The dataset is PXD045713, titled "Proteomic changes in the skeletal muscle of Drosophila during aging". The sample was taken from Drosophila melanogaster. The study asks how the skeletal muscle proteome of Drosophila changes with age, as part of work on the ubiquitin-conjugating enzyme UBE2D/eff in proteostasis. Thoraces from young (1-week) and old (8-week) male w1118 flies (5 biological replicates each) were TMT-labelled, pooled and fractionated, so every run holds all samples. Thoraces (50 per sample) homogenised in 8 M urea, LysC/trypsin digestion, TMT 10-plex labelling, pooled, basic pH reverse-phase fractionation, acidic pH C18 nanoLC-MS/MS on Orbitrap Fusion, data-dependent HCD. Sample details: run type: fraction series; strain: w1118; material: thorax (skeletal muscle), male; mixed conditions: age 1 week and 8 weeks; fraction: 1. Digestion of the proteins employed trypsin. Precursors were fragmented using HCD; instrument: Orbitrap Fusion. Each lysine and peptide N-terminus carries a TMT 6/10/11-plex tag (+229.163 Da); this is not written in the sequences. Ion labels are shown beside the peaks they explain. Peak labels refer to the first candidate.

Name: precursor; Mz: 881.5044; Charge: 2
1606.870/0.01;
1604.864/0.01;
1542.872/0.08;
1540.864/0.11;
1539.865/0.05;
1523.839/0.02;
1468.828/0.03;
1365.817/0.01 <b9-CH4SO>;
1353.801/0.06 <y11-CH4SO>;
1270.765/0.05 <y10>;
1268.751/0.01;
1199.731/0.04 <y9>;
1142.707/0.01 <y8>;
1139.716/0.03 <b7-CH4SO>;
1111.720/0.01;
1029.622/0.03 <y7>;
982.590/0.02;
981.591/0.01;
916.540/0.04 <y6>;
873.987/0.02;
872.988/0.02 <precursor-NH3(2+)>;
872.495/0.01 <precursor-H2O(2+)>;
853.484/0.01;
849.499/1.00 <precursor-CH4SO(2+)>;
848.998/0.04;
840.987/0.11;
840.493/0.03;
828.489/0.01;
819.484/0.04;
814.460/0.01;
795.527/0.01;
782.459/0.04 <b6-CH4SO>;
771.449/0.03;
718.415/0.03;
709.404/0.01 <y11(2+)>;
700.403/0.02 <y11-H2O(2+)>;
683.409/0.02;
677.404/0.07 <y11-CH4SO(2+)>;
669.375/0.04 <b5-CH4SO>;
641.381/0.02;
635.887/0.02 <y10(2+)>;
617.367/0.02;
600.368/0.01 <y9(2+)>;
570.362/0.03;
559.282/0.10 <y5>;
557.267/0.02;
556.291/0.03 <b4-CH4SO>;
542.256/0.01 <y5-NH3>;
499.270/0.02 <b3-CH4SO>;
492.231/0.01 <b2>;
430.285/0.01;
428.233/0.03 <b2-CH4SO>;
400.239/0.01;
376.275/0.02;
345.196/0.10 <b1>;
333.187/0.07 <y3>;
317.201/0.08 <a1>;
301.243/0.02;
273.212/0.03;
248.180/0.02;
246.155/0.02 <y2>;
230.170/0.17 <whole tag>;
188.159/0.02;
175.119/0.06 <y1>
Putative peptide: DM(ox)AGLLKPESAR, probable
Mods: oxidation on M2
Chemical formula: C70[13C]8H134N18[15N]2O23S
Observed mass: 1760.994 Da
Residues the ladder does not order: P8-E9